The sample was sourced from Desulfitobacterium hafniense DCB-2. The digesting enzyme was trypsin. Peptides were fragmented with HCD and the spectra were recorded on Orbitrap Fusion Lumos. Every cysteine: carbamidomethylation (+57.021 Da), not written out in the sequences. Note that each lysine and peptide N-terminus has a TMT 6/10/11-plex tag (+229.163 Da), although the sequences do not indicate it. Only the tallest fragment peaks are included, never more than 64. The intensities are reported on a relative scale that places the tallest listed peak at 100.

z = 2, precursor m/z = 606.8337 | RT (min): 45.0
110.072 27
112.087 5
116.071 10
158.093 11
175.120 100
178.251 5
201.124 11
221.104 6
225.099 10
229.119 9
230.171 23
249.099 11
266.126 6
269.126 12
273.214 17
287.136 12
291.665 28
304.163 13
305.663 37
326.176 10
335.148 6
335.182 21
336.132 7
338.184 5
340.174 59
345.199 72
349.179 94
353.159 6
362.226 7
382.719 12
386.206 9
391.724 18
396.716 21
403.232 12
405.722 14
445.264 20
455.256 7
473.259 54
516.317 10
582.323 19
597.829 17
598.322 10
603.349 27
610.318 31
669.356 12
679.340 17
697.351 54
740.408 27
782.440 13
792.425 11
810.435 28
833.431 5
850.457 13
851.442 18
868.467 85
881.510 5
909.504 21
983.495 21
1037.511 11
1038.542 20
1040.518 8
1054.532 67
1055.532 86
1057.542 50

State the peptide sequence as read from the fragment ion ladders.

The neutral mass of the precursor (m/z 606.8337, 2+) is 1211.653 Da.

y series, read from the C-terminus, beginning at water plus a proton (19.018):
y1 175.120: +156.102 = R
y2 304.163: +129.043 = E
y3 403.232: +99.069 = V
y4 516.317: +113.085 = L/I
y5 603.349: +87.032 = S
y6 740.408: +137.059 = H
y7 868.467: +128.059 = Q
The gap from the last y ion to the whole peptide (MH+) is 344.19, which corresponds to D with the terminal +229.16

b series, N-terminal end first, starting from the mass of a proton (1.007):
b1 345.199: +344.192 = D with the terminal +229.16
b2 473.259: +128.060 = Q
b3 610.318: +137.059 = H
b4 697.351: +87.033 = S
b5 810.435: +113.084 = L/I
b6 909.504: +99.069 = V
b7 1038.542: +129.038 = E
From the last b ion to the whole peptide (MH+ - H2O): 156.11 = R

The matching sequence is DQHSIVER, which has a calculated mass of 1211.646 Da. The mass differences alone cannot distinguish L from I.

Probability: 0.99
Fragment assignments:
y1 175.120
b4^2+ 349.179
y7 868.467
b1 345.199
b4-H2O^2+ 340.174
b4 697.351
b2 473.259
b3 610.318
b5 810.435
y5 603.349
immonium H 110.072
y6 740.408
cleaved tag 230.171
b6 909.504
b5-H2O^2+ 396.716
a2 445.264
b7 1038.542
a3 582.323
y7-NH3 851.442
b4-H2O 679.340
p-H2O^2+ 597.829
b5^2+ 405.722
a5 782.440
y2 304.163
y7-H2O 850.457
y2-NH3 287.136
y3 403.232
a4 669.356
b5-H2O 792.425
y1-NH3 158.093
internal SI 201.124
y4 516.317
internal HS 225.099
p-NH3^2+ 598.322
y3-NH3 386.206
internal VE 229.119
b6^2+ 455.256
internal QHS 353.159
internal QH 266.126
internal QHS-H2O 335.148
immonium R-NH3 112.087
internal HSI 338.184
a6 881.510